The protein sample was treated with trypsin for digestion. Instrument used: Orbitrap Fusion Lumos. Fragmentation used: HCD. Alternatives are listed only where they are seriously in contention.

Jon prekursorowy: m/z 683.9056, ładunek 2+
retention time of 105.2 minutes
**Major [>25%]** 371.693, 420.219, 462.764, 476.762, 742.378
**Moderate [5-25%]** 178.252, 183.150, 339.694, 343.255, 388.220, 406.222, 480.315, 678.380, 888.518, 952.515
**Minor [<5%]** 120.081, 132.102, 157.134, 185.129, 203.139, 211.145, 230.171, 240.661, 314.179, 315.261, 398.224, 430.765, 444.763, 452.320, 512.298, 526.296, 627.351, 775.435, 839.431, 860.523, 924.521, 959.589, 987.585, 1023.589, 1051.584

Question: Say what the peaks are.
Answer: 420.219 = b5 2+, 742.378 = b4, 476.762 = b6 2+, 678.380 = b4-CH4SO, 480.315 = b2, 952.515 = b6, 343.255 = b1, 888.518 = b6-CH4SO, 230.171 = whole tag, 526.296 = b7 2+, 987.585 = b7-CH4SO, 452.320 = a2, 203.139 = y2, 1051.584 = b7, 1023.589 = a7, 185.129 = y2-H2O, 315.261 = a1, 924.521 = a6, 627.351 = b3, 775.435 = b5-CH4SO, 132.102 = y1, 839.431 = b5

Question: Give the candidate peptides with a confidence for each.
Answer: [TMT6plex]-IHM[Oxidation]DPLVIAL
Confidence: 0.99

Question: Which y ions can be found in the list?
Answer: y1 and y2.

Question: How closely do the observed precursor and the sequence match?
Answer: The error is +5.4 ppm, given a calculated m/z of 683.9019.